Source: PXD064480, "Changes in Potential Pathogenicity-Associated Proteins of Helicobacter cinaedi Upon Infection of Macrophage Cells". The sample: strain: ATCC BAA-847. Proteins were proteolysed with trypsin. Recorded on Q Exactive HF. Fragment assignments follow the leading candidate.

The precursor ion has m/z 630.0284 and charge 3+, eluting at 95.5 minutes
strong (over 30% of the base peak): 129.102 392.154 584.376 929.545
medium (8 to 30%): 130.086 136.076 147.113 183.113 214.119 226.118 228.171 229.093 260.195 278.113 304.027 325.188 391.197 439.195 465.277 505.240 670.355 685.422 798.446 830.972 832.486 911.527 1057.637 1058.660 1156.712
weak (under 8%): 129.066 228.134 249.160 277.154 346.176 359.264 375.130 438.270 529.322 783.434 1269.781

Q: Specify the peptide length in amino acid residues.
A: Number of residues: 17.

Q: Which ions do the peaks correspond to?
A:
147.113	y1 +K
260.195	y2 +L
359.264	y3 +V
584.376	y5 +PQ
685.422	y6 +T
832.486	y7 +F
929.545	y8 +P
465.277	y8++
1057.637	y9 +K
529.322	y9++
1156.712	y10 +V
1269.781	y11 +I
830.972	y14++ +NNY
129.066	b2 +AG
228.134	b3 +V
129.102	y1-H2O
130.086	y1-NH3
911.527	y8-H2O
439.195	b5-NH3
214.119	internal VN
226.118	internal PQ
228.171	internal VK
229.093	internal NN
249.160	internal YI-CO
277.154	internal YI
278.113	internal NY
325.188	internal PQV
346.176	internal PFT
391.197	internal NYI
392.154	internal NNY
438.270	internal PQVL
505.240	internal NNYI
670.355	internal PFTPQV
136.076	imm Y

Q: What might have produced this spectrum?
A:
#1 AGVNNYIVKPFTPQVLK (confidence 0.99)

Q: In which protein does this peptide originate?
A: Chemotaxis protein CheY (cheY, A0AAI8MKZ0), residues 97 to 113.

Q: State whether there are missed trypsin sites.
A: No.

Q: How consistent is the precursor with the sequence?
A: Against the calculated m/z of 630.0279, the error is +0.8 ppm.